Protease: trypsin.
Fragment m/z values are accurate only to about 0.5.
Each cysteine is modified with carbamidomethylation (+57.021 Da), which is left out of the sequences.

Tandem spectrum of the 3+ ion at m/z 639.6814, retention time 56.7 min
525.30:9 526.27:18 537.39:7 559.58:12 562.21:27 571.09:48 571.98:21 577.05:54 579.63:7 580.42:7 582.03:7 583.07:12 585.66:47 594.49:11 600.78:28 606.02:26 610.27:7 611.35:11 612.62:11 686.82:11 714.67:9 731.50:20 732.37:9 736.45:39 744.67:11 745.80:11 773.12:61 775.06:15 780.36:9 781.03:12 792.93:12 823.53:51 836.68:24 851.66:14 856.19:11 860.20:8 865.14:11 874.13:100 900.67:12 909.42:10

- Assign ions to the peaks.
  y5 559.58
y14²⁺ 744.67
y15²⁺ 773.12
y16²⁺ 823.53
y17²⁺ 874.13
b11²⁺ 537.39
b15²⁺ 736.45
b17²⁺ 836.68
b8 or y7 731.50

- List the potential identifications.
  VATTGDDAREGLTAIISVK
Probability correct: 99%

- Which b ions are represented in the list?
  b11, b15 and b17.

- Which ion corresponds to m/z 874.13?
  That peak, m/z 874.13, is y17²⁺: the last 17 residues (TTGDDAREGLTAIISVK), charge 2+.